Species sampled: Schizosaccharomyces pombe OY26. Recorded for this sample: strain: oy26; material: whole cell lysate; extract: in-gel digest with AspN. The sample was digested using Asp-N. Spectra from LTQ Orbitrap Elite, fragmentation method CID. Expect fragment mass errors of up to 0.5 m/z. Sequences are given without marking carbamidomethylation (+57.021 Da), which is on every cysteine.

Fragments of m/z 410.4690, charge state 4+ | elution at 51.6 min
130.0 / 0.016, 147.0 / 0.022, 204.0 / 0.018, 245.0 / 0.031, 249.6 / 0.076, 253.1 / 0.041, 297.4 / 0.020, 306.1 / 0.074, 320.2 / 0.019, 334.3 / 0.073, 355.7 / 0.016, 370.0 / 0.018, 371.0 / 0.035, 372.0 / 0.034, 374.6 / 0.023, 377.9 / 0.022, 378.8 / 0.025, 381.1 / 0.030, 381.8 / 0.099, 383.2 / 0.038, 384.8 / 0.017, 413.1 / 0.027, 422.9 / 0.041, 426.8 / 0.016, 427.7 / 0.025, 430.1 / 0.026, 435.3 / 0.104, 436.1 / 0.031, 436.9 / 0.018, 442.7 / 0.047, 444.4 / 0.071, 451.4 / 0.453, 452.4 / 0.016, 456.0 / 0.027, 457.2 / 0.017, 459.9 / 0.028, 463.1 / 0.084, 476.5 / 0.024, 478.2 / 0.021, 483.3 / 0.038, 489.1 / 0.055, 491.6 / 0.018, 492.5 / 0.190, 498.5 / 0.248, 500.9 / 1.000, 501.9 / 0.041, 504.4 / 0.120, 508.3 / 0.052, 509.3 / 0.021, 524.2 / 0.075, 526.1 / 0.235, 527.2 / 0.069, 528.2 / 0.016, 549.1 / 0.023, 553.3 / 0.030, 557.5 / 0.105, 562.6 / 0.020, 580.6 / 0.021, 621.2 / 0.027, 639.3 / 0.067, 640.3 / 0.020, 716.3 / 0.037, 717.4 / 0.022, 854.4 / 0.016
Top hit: DHCIIVGKYLRHQ (confidence 0.99)
Mods: only the fixed ones
Theoretical neutral mass: 1637.8460 Da
Precursor error: +0.5 ppm
Matched intensity: 57%
Backbone bonds with an ion: 9 of 12
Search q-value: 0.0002
Taxon: Schizosaccharomyces pombe
Observed mass: 1637.847 Da
Order not fixed by the main ion series: D1-H2, L10-H12
Peak labels:
130.0 / 0.016 "?", 147.0 / 0.022 "y1", 204.0 / 0.018 "?", 245.0 / 0.031 "?", 249.6 / 0.076 "?", 253.1 / 0.041 "b2", 297.4 / 0.020 "?", 306.1 / 0.074 "?", 320.2 / 0.019 "?", 334.3 / 0.073 "?", 355.7 / 0.016 "?", 370.0 / 0.018 "?", 371.0 / 0.035 "?", 372.0 / 0.034 "?", 374.6 / 0.023 "?", 377.9 / 0.022 "?", 378.8 / 0.025 "?", 381.1 / 0.030 "?", 381.8 / 0.099 "?", 383.2 / 0.038 "?", 384.8 / 0.017 "?", 413.1 / 0.027 "b3", 422.9 / 0.041 "y6²⁺", 426.8 / 0.016 "?", 427.7 / 0.025 "?", 430.1 / 0.026 "?", 435.3 / 0.104 "?", 436.1 / 0.031 "?", 436.9 / 0.018 "?", 442.7 / 0.047 "?", 444.4 / 0.071 "?", 451.4 / 0.453 "y7²⁺", 452.4 / 0.016 "?", 456.0 / 0.027 "?", 457.2 / 0.017 "?", 459.9 / 0.028 "?", 463.1 / 0.084 "y11³⁺", 476.5 / 0.024 "?", 478.2 / 0.021 "?", 483.3 / 0.038 "?", 489.1 / 0.055 "?", 491.6 / 0.018 "?", 492.5 / 0.190 "?", 498.5 / 0.248 "b12³⁺", 500.9 / 1.000 "y8²⁺", 501.9 / 0.041 "?", 504.4 / 0.120 "?", 508.3 / 0.052 "?", 509.3 / 0.021 "?", 524.2 / 0.075 "?", 526.1 / 0.235 "b4", 527.2 / 0.069 "b4 isotope", 528.2 / 0.016 "?", 549.1 / 0.023 "?", 553.3 / 0.030 "y4", 557.5 / 0.105 "y9²⁺", 562.6 / 0.020 "?", 580.6 / 0.021 "?", 621.2 / 0.027 "?", 639.3 / 0.067 "b5", 640.3 / 0.020 "b5 isotope", 716.3 / 0.037 "y5", 717.4 / 0.022 "y5 isotope", 854.4 / 0.016 "?"